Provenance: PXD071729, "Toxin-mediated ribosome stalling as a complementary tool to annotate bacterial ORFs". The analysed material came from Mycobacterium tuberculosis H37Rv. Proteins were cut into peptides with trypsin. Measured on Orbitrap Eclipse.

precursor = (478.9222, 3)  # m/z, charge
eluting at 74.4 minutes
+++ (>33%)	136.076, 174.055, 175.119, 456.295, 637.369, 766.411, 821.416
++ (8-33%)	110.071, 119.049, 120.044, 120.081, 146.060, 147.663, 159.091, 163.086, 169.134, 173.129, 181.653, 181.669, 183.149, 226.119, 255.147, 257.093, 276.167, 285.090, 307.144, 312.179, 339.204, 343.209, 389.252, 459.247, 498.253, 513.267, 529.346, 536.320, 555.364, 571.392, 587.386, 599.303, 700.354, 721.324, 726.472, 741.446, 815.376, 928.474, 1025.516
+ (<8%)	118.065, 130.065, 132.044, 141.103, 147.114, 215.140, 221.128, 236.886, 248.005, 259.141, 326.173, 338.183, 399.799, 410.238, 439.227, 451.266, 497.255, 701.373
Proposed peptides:
- APGALPLDTTWHR (99%)
Mass error: +2.2 ppm
Share of listed intensity explained: 22%
Bond coverage: 9 of 12
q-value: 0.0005
Organism: Mycobacterium tuberculosis
Residues whose order the peaks leave open: A1-G3, A4-L5
Annotation:
110.071 imm. H
141.103 a2
159.091 imm. W
175.119 y1
226.119 b3
312.179 y2
326.173 int PLD
339.204 int PGAL
410.238 b5
498.253 y3
513.267 y8 2+
599.303 y4
700.354 y5
815.376 y6
928.474 y7
1025.516 y8